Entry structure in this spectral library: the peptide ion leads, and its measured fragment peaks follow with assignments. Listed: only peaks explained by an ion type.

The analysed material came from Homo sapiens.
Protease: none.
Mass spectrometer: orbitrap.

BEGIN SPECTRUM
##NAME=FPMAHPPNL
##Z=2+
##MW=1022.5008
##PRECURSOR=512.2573
#MZ | Rel. Int. | annotation
779.388 | 106 | y7
648.347 | 36 | y6
577.311 | 30 | y5
534.250 | 33 | internal-PMAHP
440.250 | 616 | y4
437.196 | 82 | internal-PMAH
423.222 | 29 | y4-NH3
343.197 | 97 | y3
340.143 | 29 | internal-MAH
326.171 | 44 | y3-NH3
309.156 | 47 | internal-PPN
300.138 | 40 | internal-PMA
245.129 | 48 | b2
229.118 | 40 | y2-NH3
229.101 | 54 | internal-PM
217.134 | 46 | a2
212.103 | 47 | internal-PN
201.105 | 77 | internal-PM-CO
132.102 | 82 | y1
120.081 | 1000 | imm F
110.071 | 139 | imm H
END SPECTRUM
Est. probability: 99%

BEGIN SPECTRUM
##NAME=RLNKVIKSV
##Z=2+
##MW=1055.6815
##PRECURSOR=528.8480
#MZ | Rel. Int. | annotation
1056.690 | 177 | precursor
939.608 | 163 | b8
852.578 | 493 | b7
835.552 | 31 | b7-NH3
724.482 | 631 | b6
707.456 | 90 | b6-NH3
696.488 | 1000 | a6
611.398 | 624 | b5
594.373 | 49 | b5-NH3
593.388 | 283 | b5-H2O
583.403 | 594 | a5
519.843 | 23 | precursor-H2O²⁺
512.330 | 294 | b4
495.304 | 84 | b4-NH3
461.797 | 27 | b8-NH3²⁺
446.298 | 41 | y4
384.236 | 45 | b3
362.745 | 38 | b6²⁺
333.213 | 128 | y3
205.118 | 120 | y2
187.108 | 29 | y2-H2O
118.086 | 56 | y1
END SPECTRUM
Est. probability: 99%